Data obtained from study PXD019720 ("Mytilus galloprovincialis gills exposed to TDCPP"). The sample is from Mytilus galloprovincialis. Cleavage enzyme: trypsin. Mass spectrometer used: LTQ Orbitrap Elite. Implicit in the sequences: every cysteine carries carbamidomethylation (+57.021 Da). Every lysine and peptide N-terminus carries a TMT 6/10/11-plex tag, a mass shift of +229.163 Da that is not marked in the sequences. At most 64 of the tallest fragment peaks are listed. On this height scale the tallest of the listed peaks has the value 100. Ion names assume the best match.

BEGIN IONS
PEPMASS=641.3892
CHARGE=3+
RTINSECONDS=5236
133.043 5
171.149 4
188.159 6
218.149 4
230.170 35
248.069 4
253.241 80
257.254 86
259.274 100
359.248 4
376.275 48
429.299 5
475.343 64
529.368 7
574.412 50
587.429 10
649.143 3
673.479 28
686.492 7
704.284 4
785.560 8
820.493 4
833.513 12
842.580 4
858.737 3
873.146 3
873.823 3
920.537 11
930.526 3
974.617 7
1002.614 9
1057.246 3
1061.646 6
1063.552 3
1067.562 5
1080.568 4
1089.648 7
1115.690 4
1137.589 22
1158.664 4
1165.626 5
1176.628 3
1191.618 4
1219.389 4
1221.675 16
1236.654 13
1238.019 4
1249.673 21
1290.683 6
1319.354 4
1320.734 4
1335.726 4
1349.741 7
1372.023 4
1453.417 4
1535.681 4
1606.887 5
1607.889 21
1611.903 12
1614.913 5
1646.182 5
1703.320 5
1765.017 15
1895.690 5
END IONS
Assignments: 376.28 is y1 | 475.34 is y2 | 574.41 is y3 | 673.48 is y4 | 833.51 is y5 | 920.54 is y6 | 1080.57 is y7 | 1137.59 is y8 | 1236.65 is y9 | 1335.73 is y10 | 587.43 is b1 | 686.49 is b2 | 785.56 is b3 | 842.58 is b4 | 1002.61 is b5 | 1089.65 is b6 | 1249.67 is b7 | 359.25 is y1-NH3 | 1063.55 is y7-NH3 | 974.62 is a5 | 1061.65 is a6 | 1221.68 is a7 | 133.04 is immonium C(cam) | 230.17 is tag ion
Likeliest peptide: KVVGCSCVVVK (very high)
PTMs: only the fixed ones
Precursor error: -0.2 ppm
Bonds covered: 10 of 10
From protein: 40S ribosomal protein S12 (MGAL_10B089886, A0A8B6D961)
Position in protein: 108-118
Species: Mytilus galloprovincialis
Stretches of unproven order: none